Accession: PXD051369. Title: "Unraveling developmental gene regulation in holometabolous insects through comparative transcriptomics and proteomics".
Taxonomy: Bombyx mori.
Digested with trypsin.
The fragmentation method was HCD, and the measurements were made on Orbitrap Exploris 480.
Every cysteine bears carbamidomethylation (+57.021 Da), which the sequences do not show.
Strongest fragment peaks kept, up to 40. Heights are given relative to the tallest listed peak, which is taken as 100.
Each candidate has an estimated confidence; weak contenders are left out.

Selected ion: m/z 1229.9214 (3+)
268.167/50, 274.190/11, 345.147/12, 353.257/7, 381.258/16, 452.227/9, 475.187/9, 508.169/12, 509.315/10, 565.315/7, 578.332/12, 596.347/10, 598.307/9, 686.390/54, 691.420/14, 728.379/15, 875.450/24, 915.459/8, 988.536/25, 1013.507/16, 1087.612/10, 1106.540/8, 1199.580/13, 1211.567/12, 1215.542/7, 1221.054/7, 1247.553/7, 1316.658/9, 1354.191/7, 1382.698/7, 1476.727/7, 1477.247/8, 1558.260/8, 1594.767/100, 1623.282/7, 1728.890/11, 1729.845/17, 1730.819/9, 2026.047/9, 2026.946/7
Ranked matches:
1. SGAEVEYSTGPIVWGEPGTN[+0.9840]GQHAFYQLIHQGTR (prob. 40%)
2. another sequence or form (prob. 60%)
Observed mass: 3686.742 Da
Fragment matches: y18++ at 1013.51; y21++ at 1199.58; b4 at 345.15; y5 at 598.31; y18 at 2026.05; y11-NH3 at 1316.66; y28++ at 1558.26; y20++ at 1106.54; y25++ at 1382.70; y24++ at 1354.19; b14 at 1476.73